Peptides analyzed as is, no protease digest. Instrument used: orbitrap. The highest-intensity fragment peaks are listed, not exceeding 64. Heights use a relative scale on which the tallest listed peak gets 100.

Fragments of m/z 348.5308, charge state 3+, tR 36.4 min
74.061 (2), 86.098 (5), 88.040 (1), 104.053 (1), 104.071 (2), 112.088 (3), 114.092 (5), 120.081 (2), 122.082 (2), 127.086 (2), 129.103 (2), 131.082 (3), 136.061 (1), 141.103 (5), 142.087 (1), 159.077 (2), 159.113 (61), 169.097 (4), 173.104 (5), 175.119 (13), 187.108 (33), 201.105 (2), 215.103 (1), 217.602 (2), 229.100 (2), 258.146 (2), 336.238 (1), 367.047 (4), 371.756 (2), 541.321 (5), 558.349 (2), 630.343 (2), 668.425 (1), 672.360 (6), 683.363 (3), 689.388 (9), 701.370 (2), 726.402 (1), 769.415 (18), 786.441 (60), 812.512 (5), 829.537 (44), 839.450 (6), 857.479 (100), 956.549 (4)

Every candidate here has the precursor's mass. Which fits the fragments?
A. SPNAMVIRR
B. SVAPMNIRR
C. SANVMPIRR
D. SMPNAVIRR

SVAPMNIRR, option B.

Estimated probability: 0.99
Fragment assignments: 175.12: y1, 558.35: y4, 689.39: y5, 786.44: y6, 857.48: y7, 956.55: y8, 187.11: b2, 258.15: b3, 541.32: y4-NH3, 672.36: y5-NH3, 769.42: y6-NH3, 169.10: b2-H2O, 159.11: a2, 201.11: int PM-CO, 229.10: int PM, 86.10: L/I immonium, 104.05: M immonium, 112.09: R-NH3 immonium